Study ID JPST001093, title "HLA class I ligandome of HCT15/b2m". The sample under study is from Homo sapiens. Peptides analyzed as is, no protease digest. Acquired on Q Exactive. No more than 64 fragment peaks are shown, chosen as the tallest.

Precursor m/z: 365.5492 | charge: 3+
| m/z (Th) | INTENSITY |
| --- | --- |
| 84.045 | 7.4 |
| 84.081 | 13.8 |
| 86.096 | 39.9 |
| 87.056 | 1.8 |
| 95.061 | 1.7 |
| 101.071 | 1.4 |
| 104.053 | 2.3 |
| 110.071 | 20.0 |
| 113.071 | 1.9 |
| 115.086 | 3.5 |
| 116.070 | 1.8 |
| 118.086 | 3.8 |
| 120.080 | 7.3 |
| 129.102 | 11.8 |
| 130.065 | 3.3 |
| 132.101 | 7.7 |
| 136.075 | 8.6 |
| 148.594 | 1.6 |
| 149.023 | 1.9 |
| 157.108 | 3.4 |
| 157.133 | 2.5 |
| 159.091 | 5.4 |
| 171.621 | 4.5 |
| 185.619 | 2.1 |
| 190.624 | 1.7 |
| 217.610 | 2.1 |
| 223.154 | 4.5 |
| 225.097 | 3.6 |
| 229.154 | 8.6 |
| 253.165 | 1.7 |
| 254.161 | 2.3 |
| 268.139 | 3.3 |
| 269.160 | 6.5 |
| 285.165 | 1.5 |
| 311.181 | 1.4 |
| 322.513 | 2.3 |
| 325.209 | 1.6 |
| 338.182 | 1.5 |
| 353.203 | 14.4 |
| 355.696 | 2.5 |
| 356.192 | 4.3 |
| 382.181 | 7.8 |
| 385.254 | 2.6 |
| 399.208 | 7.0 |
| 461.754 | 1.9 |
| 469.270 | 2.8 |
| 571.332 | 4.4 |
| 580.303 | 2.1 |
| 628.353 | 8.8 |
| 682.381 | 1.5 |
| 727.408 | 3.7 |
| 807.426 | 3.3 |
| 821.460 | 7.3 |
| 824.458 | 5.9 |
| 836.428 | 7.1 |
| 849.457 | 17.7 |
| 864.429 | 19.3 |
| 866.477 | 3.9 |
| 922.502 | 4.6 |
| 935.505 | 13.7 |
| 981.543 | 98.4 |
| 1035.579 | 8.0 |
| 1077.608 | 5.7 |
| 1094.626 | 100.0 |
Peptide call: RRGPGWRPL (prob. 0.99)
Elemental formula: C49H79N19O10 | Calculated mass: 1093.6257 Da | Error: +0.0 ppm | Explained intensity: 40% | Protein match: Cathepsin Z (CTSZ, Q9UBR2) | Protein's organism: Homo sapiens
Peak assignments: imm(L/I) at 86.096, y1 at 132.101, b2-NH3²⁺ at 148.594, b2²⁺ at 157.108, imm(W) at 159.091, b3²⁺ at 185.619, y2 at 229.154, int. RGP at 311.181, b3-NH3 at 353.203, b6²⁺ at 355.696, y3 at 385.254, y4 at 571.332, y5 at 628.353, b7-NH3 at 849.457, b7 at 866.477, parent at 1094.626